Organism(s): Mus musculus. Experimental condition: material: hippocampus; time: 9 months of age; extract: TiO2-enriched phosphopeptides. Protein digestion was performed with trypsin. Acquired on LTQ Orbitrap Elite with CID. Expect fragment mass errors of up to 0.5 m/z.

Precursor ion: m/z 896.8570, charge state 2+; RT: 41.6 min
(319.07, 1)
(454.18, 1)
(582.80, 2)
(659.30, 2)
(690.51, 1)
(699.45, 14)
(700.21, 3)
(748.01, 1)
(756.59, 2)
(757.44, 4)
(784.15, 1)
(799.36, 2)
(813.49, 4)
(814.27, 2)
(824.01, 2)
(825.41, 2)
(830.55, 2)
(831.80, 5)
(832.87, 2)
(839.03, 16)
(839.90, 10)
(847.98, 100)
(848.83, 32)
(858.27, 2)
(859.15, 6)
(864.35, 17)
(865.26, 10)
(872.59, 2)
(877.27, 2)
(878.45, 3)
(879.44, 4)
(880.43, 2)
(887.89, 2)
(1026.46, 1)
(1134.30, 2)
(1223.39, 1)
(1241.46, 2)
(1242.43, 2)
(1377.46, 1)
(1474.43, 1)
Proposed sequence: S[+79.9663]LDGVSENHDAGPDGDK 0.98
Modifications: phosphorylation on S1 | Theoretical neutral mass: 1791.6949 Da | Precursor error: +2.6 ppm | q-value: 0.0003 | Protein match: Erythrocyte membrane protein band 4.1 like 1 (Epb41l1, A0A2R8VHB6) | Residues: 125-141 | Residues the ladder does not order: L2-D3, G4-V5, S6-D10, A11-K17
Assignments:
454.18 → b5-H3PO4
659.30 → y7
699.45 → y14++
813.49 → y16++
847.98 → p-H3PO4++
864.35 → b8-H2O
1241.46 → y12
1242.43 → y12 iso1